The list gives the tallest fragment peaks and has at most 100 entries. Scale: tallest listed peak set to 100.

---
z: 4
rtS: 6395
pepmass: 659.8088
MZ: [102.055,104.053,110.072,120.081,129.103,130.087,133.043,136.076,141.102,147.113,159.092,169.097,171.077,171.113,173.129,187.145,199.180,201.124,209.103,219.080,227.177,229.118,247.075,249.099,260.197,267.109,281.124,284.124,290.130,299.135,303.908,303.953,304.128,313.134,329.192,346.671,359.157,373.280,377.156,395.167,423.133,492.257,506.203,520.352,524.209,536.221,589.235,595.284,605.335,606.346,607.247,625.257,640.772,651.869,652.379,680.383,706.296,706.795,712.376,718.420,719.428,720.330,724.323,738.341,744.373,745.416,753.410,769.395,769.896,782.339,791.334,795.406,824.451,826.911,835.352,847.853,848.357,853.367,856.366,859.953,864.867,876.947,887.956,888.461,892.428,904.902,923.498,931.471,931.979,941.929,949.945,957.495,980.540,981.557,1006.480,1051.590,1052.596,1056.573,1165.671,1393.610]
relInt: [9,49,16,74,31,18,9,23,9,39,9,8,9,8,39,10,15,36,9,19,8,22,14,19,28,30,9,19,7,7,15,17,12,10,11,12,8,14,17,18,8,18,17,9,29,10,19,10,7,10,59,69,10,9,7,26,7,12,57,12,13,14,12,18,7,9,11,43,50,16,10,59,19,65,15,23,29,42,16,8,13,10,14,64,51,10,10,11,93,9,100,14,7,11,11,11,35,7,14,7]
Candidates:
1) EHQETLDMDNPRDFIDC(+57.02)FLIK (confident, 99%)
Modifications: carbamidomethylation on C17
Molecular formula: C114H174N30O38S2
Theoretical neutral mass: 2635.2047 Da
Error: +0.5 ppm
Share of listed intensity explained: 62%
Bonds covered: 17 of 20
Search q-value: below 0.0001
Source protein: Cytochrome P450 2C55 (Cyp2c55, Q9D816)
Residues: 250-270
Organism: Mus musculus
Peak labels:
102.06 a1
104.05 Imm-M
110.07 Imm-H
120.08 Imm-F
129.10 y1-H2O
130.09 y1-NH3
133.04 Imm-C(cam)
147.11 y1
187.15 y3(2+)
199.18 int(LI-CO)
219.08 int(DM-CO)
227.18 int(LI)
229.12 int(LD)
247.08 int(DM)
249.10 b2-H2O
260.20 y2
267.11 b2
304.13 b5-H2O(2+)
313.13 b5(2+)
359.16 int(QET)
373.28 y3
377.16 b3-H2O
395.17 b3
423.13 int(DC(+57.02)F)
506.20 b4-H2O
520.35 y4
524.21 b4
536.22 int(FIDC(+57.02))
595.28 y14(3+)
607.25 b10(2+)
625.26 b5
680.38 y5
706.30 b17(3+)
712.38 y11(2+)
720.33 b6-H2O
738.34 b6
744.37 int(PRDFID)
769.40 y12(2+)
769.90 y12(2+)+i
782.34 b13-H2O(2+)
791.33 b13(2+)
795.41 y6
826.91 y13(2+)
835.35 b7-H2O
853.37 b7
856.37 b14-NH3(2+)
864.87 b14(2+)
892.43 y14(2+)
949.95 y15(2+)
1006.48 y16(2+)
Looks chimeric with: LSGGGDWHIAYVLLYGPR [z=3] - b2 201.12, y3 329.19, y4 492.26, y6 718.42, y9 1051.59

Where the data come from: The biological source of the sample is Mus musculus. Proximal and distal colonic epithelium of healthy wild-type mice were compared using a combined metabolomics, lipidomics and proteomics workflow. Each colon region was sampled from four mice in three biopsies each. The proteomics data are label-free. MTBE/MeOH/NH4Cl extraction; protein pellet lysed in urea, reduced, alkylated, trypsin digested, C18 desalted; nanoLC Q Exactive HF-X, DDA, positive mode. Conditions of this sample: genotype: wild type; health: healthy. Digestion of the proteins employed trypsin. The peptide ions were fragmented by HCD; the mass spectrometer was Q Exactive HF-X.